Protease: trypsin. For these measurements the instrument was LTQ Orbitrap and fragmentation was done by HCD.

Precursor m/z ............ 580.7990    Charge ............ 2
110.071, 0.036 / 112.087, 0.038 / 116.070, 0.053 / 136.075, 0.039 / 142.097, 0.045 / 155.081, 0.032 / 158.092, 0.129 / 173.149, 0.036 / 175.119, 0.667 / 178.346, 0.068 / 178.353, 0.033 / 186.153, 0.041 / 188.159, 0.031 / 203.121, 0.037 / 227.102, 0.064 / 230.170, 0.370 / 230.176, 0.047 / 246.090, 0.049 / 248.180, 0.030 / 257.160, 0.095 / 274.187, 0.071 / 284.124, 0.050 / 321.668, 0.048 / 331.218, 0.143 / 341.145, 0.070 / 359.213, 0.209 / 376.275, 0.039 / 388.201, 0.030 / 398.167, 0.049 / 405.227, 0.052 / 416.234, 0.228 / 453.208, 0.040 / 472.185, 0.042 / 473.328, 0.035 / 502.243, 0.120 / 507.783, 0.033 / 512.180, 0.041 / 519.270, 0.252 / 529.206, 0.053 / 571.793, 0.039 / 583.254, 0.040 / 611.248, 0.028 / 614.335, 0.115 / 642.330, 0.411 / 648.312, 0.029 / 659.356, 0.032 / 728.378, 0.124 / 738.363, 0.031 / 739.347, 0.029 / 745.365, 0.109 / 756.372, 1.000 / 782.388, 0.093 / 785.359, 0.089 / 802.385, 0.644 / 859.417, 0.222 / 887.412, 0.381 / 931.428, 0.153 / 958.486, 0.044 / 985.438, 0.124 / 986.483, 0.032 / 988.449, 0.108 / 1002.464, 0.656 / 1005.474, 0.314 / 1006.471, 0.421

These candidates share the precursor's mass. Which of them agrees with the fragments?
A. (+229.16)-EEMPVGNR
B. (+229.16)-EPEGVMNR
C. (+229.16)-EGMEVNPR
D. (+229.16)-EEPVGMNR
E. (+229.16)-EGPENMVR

Answer: E ((+229.16)-EGPENMVR).

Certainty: 99%
Fragment matches: 756.37 = b_5, 175.12 = y_1, 802.39 = y_7, 642.33 = b_4, 887.41 = b_6, 230.17 = tag ion, 519.27 = y_4, 416.23 = b_2, 859.42 = a_6, 359.21 = b_1, 331.22 = a_1, 158.09 = y_1-NH3, 728.38 = a_5, 502.24 = y_4-NH3, 614.34 = a_4, 745.37 = y_6, 257.16 = y_2-NH3, 785.36 = y_7-NH3, 274.19 = y_2, 341.15 = int PEN, 227.10 = int PE, 405.23 = y_3, 284.12 = int GPE, 246.09 = int NM, 398.17 = int GPEN, 958.49 = a_7, 472.19 = int PENM, 571.79 = precursor-H2O²⁺, 112.09 = imm R-NH3, 986.48 = b_7, 155.08 = int GP, 738.36 = b_5-H2O, 388.20 = y_3-NH3, 739.35 = b_5-NH3, 648.31 = y_5